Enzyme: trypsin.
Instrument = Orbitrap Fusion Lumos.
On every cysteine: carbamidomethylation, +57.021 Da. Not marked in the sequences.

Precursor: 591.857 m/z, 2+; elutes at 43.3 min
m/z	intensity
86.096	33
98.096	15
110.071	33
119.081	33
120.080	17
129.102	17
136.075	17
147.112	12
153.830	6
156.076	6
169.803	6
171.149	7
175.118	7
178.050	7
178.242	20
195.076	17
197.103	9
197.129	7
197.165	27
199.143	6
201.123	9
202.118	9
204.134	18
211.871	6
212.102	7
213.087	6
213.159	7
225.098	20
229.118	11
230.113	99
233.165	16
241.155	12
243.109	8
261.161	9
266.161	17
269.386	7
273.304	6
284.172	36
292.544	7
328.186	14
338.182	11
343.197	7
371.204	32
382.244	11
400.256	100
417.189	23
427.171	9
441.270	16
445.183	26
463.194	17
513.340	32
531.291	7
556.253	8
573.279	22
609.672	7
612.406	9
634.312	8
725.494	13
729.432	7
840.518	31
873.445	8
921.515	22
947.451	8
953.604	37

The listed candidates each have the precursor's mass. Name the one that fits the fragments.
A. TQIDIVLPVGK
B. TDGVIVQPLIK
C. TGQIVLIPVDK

A
Matches (b and y ions) = 10 for A, 1 for B and 1 for C.

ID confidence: very high
Matched peaks:
147.112	y1
204.134	y2
400.256	y4
513.340	y5
612.406	y6
725.494	y7
840.518	y8
953.604	y9
230.113	b2
343.197	b3
129.102	y1-H2O
382.244	y4-H2O
212.102	b2-H2O
213.087	b2-NH3
202.118	a2
328.186	int. DIV
441.270	int. IDIV
86.096	L/I immonium